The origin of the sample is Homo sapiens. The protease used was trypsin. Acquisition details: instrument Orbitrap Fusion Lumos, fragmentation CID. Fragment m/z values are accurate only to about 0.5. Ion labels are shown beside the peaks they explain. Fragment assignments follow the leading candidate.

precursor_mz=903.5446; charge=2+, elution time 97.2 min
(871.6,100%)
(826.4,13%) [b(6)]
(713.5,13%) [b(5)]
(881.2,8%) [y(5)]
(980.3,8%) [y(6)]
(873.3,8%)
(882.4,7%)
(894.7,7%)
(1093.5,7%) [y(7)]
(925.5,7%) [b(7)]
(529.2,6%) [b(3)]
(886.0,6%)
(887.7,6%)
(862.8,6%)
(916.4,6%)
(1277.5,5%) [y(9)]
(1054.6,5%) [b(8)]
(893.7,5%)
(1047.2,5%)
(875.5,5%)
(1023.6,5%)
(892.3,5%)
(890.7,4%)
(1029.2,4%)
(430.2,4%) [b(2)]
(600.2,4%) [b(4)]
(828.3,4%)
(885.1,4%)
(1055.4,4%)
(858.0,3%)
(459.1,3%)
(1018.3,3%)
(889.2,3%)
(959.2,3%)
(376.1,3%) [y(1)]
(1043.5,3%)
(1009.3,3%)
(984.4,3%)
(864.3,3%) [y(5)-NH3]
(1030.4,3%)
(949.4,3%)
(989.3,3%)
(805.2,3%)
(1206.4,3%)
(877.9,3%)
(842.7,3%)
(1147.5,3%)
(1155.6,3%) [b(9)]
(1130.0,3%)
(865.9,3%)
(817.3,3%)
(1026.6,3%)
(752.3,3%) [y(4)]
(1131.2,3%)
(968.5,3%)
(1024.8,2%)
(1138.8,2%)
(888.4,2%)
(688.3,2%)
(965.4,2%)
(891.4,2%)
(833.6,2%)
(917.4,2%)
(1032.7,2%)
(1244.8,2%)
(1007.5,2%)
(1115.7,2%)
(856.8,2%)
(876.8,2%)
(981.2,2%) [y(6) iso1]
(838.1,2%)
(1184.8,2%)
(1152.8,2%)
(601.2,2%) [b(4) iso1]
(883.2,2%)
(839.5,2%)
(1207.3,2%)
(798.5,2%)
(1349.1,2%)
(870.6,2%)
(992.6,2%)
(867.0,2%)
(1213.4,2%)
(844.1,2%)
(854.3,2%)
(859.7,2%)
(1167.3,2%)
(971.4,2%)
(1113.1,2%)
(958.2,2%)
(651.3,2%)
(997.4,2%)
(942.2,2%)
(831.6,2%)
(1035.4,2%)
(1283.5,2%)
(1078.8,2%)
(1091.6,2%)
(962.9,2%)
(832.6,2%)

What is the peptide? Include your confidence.
[+229.1629]-SLVALLVETQM[+15.9949]K[+229.1629]
Confidence: 99%